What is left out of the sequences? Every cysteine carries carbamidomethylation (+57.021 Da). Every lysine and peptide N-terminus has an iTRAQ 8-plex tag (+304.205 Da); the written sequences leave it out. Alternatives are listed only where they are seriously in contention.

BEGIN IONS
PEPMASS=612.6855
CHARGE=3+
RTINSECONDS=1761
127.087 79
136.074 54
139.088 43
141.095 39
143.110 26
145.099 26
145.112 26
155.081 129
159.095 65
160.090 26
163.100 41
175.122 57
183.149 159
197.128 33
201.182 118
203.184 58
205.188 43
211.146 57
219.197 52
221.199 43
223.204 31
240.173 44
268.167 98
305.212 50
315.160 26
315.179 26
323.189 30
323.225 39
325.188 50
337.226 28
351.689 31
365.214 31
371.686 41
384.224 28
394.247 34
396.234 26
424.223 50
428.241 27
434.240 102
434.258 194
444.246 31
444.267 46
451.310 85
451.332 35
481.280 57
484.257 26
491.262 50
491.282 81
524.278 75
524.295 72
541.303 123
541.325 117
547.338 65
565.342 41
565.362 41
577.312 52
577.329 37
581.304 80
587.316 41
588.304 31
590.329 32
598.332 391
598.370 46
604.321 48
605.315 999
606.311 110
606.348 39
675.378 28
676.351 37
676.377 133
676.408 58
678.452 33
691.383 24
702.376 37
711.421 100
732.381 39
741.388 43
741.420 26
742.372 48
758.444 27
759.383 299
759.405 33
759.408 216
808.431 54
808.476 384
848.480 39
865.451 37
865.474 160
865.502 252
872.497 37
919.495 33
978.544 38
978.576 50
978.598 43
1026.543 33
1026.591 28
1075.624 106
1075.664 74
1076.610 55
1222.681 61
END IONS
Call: ELEPVQSAINK (0.90)
Modifications: only the fixed ones
Formula: C67[13C]14H138N20[15N]2O25
Theoretical neutral mass: 1835.0614 Da
Error: -14.5 ppm
Intensity explained: 8%
Backbone bonds with an ion: 7 of 10
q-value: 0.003
From protein: Titin (TTN, A0ABI8A553)
Position in protein: 4881-4891
Observed mass: 1835.035 Da
Matched peaks: {"intact tag": 305.212, "b1": 434.258, "y1": 451.310, "b2": 547.338, "y2": 565.362, "b3": 676.377, "y3": 678.452, "b5": 872.497}

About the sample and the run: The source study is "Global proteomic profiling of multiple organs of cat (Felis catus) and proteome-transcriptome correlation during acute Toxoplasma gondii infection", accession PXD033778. The sample is from Felis catus. Conditions of this sample: time: 7 days post-infection. Protein cleavage by trypsin. The instrument used was TripleTOF 5600.